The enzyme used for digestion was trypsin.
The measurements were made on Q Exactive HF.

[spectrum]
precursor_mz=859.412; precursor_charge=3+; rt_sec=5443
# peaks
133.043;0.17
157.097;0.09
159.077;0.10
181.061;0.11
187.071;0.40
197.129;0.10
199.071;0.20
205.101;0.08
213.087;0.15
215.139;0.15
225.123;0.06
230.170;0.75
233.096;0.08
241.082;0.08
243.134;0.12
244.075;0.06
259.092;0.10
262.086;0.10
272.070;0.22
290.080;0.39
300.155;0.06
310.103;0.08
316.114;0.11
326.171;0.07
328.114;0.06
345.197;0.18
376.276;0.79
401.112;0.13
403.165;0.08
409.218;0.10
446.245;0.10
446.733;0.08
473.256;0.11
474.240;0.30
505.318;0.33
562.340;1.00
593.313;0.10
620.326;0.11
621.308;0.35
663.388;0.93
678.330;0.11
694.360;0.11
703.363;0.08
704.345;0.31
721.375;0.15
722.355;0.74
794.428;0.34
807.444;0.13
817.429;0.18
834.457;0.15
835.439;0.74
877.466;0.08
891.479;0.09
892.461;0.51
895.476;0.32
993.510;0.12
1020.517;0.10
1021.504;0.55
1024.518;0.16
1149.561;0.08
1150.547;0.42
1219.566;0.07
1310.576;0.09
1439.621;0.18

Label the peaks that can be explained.
immonium C(cam)	133.043
int(TG)	159.077
int(GE)	187.071
int(TL-H2O)	197.129
int(TM-CO)	205.101
int(TL)	215.139
int(EL-H2O)	225.123
intact tag	230.170
int(TM)	233.096
int(EE-H2O)	241.082
int(EL)	243.134
int(EE)	259.092
int(EC[Carbamidomethyl]-CO)	262.086
int(EC[Carbamidomethyl]-H2O)	272.070
int(EC[Carbamidomethyl])	290.080
int(LGE)	300.155
int(GEE)	316.114
b(1)	345.197
y(1)	376.276
int(C[Carbamidomethyl]EL)	403.165
a(2)	446.245
b(2)	474.240
y(2)	505.318
y(3)	562.340
a(3)	593.313
b(3)	621.308
y(4)	663.388
a(4)	694.360
b(4)-H2O	704.345
b(4)	722.355
y(5)	794.428
a(5)	807.444
b(5)-H2O	817.429
b(5)	835.439
y(6)-H2O	877.466
b(6)	892.461
y(6)	895.476
a(7)	993.510
b(7)	1021.504
y(7)	1024.518
b(8)	1150.547
b(9)	1310.576
b(10)	1439.621

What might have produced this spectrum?
[TMT6plex]-N[Deamidated]EFTLGEEC[Carbamidomethyl]ELETMTGEK[TMT6plex]
Assignment confidence: very high, 99%

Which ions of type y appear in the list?
y1, y2, y3, y4, y5, y6 and y7.